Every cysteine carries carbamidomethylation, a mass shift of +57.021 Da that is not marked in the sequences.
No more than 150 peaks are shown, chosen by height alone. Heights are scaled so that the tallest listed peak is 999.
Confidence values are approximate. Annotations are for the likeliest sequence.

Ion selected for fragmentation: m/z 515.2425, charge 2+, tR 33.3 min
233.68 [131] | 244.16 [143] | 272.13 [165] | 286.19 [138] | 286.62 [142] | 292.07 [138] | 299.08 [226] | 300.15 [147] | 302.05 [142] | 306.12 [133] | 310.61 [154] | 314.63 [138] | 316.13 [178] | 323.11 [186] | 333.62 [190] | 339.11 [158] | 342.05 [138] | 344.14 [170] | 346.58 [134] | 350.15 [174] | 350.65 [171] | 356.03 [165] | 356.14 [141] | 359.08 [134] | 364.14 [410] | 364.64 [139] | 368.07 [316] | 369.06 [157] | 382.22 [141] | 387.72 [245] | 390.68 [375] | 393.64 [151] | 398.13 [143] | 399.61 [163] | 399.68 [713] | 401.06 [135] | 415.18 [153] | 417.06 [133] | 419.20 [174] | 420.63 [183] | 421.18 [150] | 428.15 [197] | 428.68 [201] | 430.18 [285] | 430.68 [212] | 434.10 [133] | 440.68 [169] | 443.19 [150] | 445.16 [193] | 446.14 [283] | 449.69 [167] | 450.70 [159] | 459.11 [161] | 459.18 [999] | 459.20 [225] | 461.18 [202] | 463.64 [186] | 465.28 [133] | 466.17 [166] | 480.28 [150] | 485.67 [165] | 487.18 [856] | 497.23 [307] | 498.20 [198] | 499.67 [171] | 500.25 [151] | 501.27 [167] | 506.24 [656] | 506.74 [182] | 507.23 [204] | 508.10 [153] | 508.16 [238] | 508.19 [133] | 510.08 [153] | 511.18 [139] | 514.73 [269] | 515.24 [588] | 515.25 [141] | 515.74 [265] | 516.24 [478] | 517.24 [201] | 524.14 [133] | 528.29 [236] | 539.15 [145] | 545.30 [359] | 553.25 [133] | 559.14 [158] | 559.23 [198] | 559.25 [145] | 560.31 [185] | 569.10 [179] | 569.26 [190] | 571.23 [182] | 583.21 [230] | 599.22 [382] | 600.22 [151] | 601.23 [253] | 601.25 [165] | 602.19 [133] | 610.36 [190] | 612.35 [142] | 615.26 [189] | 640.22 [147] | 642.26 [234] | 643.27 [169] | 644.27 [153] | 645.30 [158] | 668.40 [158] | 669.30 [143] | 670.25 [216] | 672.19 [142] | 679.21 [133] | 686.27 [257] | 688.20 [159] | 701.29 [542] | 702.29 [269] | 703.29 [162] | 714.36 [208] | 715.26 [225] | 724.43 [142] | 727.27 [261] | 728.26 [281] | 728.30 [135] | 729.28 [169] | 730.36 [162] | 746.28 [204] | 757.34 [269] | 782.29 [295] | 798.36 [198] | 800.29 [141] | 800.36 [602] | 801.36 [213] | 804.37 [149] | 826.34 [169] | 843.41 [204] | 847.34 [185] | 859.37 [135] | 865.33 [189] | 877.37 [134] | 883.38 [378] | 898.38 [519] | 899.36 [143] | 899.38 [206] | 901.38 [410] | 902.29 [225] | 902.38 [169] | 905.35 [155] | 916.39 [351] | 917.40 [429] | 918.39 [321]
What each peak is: 244.16 is y_2 +PK, 528.29 is y_4 +FH, 714.36 is y_5 +W, 843.41 is y_6 +E, 316.13 is b_2 +WE, 883.38 is b_6, 506.24 is p-H2O 2+, 515.25 is p 2+, 506.74 is p-H2O 2+ M+1
Possible peptides:
#1 WEWFHPK, probability 25%
#2 anything else, probability 75%

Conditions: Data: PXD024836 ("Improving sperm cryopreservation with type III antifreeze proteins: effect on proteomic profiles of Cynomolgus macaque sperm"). Conditions of this sample: organism: Macaca fascicularis; material: sperm. Proteins were cut into peptides with trypsin. The mass spectrometer was timsTOF Pro.